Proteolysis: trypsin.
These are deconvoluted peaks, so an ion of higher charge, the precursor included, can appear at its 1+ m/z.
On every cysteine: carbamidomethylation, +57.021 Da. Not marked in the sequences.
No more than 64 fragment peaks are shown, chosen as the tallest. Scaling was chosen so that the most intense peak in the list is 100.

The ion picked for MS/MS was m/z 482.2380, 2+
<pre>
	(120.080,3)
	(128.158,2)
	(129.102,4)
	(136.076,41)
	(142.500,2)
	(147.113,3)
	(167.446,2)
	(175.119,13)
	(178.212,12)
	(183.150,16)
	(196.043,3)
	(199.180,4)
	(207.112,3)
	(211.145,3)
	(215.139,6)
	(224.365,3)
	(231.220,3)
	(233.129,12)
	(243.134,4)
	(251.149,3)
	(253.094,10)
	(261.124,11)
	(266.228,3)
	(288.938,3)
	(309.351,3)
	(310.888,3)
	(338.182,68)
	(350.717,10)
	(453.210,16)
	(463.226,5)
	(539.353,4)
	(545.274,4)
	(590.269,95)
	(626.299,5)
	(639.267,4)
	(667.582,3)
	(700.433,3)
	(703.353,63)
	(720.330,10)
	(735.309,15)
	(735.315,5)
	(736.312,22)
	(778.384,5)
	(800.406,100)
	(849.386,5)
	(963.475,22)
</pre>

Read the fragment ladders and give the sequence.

For precursor m/z 482.2380 and charge 2+: neutral mass 962.461 Da.

Starting from water plus a proton (19.018), the y series reads from the C-terminus:
y1 175.119: +156.101 = R
y2 338.182: +163.063 = Y
y3 453.210: +115.028 = D
y4 590.269: +137.059 = H
y5 703.353: +113.084 = L/I
y6 800.406: +97.053 = P
Taking the last y ion from MH+ leaves 163.06 = Y

In the b series, reading runs from the N-terminus and begins at a proton (1.007):
b2 261.124: +260.117 = a gap consistent with L/I + M(+15.99), or P + Y
b? 626.299: +365.175 = a gap, left open
The whole peptide (MH+ - H2O) lies 319.16 above the last b ion, matching a gap consistent with R + Y

The match is YPLHDYR (calculated mass 962.461 Da). Caveat: nothing in these steps tells L from I.

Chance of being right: 99%
Marked peaks:
mz,ion
175.12,y1 +R
338.18,y2 +Y
453.21,y3 +D
590.27,y4 +H
703.35,y5 +L
800.41,y6 +P
261.12,b2 +YP
626.30,b5 +LHD
233.13,a2
963.48,prec
183.15,internal-PL-CO
211.15,internal-PL
251.15,internal-LH
253.09,internal-HD
136.08,imm Y